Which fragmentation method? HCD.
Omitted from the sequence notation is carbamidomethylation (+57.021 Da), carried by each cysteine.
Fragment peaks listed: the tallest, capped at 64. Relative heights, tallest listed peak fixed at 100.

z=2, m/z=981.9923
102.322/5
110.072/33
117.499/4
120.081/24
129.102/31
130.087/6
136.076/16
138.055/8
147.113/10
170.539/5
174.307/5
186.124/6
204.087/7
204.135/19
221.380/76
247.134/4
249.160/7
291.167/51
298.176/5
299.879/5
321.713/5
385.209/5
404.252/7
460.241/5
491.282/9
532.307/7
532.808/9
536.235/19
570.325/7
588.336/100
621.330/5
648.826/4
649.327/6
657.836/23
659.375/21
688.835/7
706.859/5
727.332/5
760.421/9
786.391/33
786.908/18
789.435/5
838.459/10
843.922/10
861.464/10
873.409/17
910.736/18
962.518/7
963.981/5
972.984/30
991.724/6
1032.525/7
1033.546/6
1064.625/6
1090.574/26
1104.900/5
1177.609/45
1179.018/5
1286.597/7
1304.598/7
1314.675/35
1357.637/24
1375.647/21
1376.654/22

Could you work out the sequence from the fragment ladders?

Converting the precursor at m/z 981.9923 (2+) to neutral mass gives 1961.970 Da.

In the y series, reading runs from the C-terminus and begins at water plus a proton (19.018):
y1 147.113: +128.095 = K
y2 204.135: +57.022 = G
y3 291.167: +87.032 = S
y4 404.252: +113.085 = L/I
y5 491.282: +87.030 = S
y6 588.336: +97.054 = P
y7 659.375: +71.039 = A
y8 760.421: +101.046 = T
y9 861.464: +101.043 = T
y10 962.518: +101.054 = T
y11 1033.546: +71.028 = A
y12 1090.574: +57.028 = G
y13 1177.609: +87.035 = S
y14 1314.675: +137.066 = H
Taking the last y ion from MH+ leaves 648.30 = an open gap

b series read N-terminus first; origin at a proton (1.007):
b ion 536.235: +535.228 = an open gap
b ion 649.327: +113.092 = L/I
b ion 873.409: +224.082 = possibly H + S (order not shown)
b ion 1375.647: +502.238 = an open gap

Combined: <gap 535.228>LHSGATTTAPSLSGK. These steps give only the mass of each gap. I and L are not distinguished.

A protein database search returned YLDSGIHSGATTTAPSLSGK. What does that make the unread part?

YLDSG accounts for the 535.228 gap (calc. 535.228).
Total: 1961.969 Da calculated, 1961.970 Da from the precursor.

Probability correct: 99%
Peaks accounted for:
- 588.336: y6
- 291.167: y3
- 1177.609: y13
- 1314.675: y14
- 110.072: H immonium
- 129.102: y1-H2O
- 972.984: p-H2O²⁺
- 1090.574: y12
- 1357.637: b14-H2O
- 657.836: y14²⁺
- 1376.654: b14 iso1
- 659.375: y7
- 1375.647: b14
- 204.135: y2
- 536.235: b5
- 873.409: b8
- 136.076: Y immonium
- 147.113: y1
- 843.922: y18²⁺
- 861.464: y9
- 491.282: y5
- 760.421: y8
- 962.518: y10
- 1286.597: b13-H2O
- 570.325: y6-H2O
- 249.160: a2
- 404.252: y4
- 130.087: y1-NH3
- 649.327: b6
- 186.124: y2-H2O
- 1033.546: y11
- 621.330: a6
- 298.176: PSL internal
- 385.209: PSLS internal
- 648.826: y14-H2O²⁺